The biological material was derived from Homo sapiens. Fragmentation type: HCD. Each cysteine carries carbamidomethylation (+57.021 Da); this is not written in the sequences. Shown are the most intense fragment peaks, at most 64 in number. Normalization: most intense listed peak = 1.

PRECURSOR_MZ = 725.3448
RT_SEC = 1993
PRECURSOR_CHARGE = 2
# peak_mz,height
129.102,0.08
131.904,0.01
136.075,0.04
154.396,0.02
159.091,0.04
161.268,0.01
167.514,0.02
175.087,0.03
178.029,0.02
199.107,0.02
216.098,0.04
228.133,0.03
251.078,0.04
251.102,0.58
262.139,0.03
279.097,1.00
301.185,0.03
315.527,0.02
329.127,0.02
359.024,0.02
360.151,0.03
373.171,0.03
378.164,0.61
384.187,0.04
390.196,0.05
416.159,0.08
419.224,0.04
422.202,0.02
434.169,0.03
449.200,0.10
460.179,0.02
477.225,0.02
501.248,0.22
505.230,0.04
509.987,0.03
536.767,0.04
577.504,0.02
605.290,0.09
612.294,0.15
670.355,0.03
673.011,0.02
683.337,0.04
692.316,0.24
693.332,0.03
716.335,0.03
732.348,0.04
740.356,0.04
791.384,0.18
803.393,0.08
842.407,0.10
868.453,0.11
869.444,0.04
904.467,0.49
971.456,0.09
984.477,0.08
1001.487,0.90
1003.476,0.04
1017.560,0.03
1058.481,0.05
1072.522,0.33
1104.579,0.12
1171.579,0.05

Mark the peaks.
- y2, 262.139
- y3, 390.196
- y4, 505.230
- y6, 732.348
- y7, 803.393
- y9, 1001.487
- y9++, 501.248
- y10, 1072.522
- y10++, 536.767
- y11, 1171.579
- b2, 279.097
- b3, 378.164
- b4, 449.200
- y3-NH3, 373.171
- b3-H2O, 360.151
- a2, 251.102
- precursor-H2O++, 716.335
- internal-PT, 199.107
- internal-NL, 228.133
- internal-PTAN, 384.187
- internal-PTANLD, 612.294
- immonium Y, 136.075

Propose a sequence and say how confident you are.
DYVAPTANLDQKD
ID confidence: 0.99